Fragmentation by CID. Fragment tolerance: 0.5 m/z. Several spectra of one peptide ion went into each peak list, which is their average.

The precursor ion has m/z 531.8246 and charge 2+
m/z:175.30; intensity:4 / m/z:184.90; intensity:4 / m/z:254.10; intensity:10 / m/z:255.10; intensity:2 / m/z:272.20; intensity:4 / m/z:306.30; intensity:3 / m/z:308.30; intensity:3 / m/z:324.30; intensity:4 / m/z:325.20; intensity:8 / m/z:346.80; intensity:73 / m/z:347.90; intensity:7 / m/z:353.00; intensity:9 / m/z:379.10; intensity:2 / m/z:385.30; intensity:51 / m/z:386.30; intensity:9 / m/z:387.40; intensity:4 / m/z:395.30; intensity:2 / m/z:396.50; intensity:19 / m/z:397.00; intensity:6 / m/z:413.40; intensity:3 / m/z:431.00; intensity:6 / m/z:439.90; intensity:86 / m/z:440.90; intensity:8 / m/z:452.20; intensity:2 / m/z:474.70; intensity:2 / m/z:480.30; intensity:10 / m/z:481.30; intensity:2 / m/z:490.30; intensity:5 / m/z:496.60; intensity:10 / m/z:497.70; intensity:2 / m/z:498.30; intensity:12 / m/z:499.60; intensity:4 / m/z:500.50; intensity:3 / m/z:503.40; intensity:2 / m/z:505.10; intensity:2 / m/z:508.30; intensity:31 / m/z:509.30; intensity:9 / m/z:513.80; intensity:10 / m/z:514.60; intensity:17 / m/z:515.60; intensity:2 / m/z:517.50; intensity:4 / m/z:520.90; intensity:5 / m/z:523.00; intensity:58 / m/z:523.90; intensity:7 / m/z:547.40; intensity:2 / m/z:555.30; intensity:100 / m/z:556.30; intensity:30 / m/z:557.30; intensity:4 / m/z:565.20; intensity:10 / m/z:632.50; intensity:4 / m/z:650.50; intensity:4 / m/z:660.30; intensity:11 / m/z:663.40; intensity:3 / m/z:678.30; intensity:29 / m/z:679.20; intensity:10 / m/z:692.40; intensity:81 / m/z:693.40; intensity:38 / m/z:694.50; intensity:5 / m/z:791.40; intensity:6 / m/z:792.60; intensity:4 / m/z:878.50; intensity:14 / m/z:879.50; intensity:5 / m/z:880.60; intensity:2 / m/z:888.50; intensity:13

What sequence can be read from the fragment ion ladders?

The neutral mass of the precursor (m/z 531.8246, 2+) is 1061.635 Da.

Reading from the C-terminal end, the y series starts at water plus a proton (19.018):
y? 385.30: +366.28 = an unread stretch
y? 498.30: +113.00 = L/I
y? 555.30: +57.00 = G
y? 692.40: +137.10 = H
y? 791.40: +99.00 = V
y? 878.50: +87.10 = S
From the final y ion to the full peptide (MH+): 184.14 = a gap that may be A + L/I, or P + S (this step gives no order)

In the b series, reading runs from the N-terminus and begins at a proton (1.007):
b? 272.20: +271.19 = a gap that may be D + R (this step gives no order)
b? 508.30: +236.10 = a gap that may be H + V (this step gives no order)
b? 565.20: +56.90 = G
b? 678.30: +113.10 = L/I
b? 888.50: +210.20 = a gap that may be L/I + P (this step gives no order)
From the end of the b ladder to the whole peptide (MH+, less water): 156.13 = R

Reading, N- to C-terminus: [184.14 Da]SVHGL[210.20 Da]R (unresolved stretches are given as masses). Mass does not tell L from I, so L stands for either.

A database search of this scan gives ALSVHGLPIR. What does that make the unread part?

Gap 184.14 -> AL (184.121)
Gap 210.20 -> PI (210.137)
Peptide mass: 1061.635 Da (calculated).

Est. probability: 99%
What each peak is: y3 = 385.30, y4 = 498.30, y5 = 555.30, y6 = 692.40, y6²⁺ = 346.80, y7 = 791.40, y7²⁺ = 396.50, y8 = 878.50, y8²⁺ = 439.90, y9²⁺ = 496.60, b3 = 272.20, b5 = 508.30, b6 = 565.20, b7 = 678.30, b9 = 888.50, b3-H2O = 254.10, b5-H2O = 490.30, b7-H2O = 660.30, y4-H2O or a5 = 480.30, precursor-H2O²⁺ = 523.00, y3+i = 386.30, b5+i = 509.30, y5+i = 556.30, b7+i = 679.20, y6+i = 693.40, y7+i = 792.60, y8+i = 879.50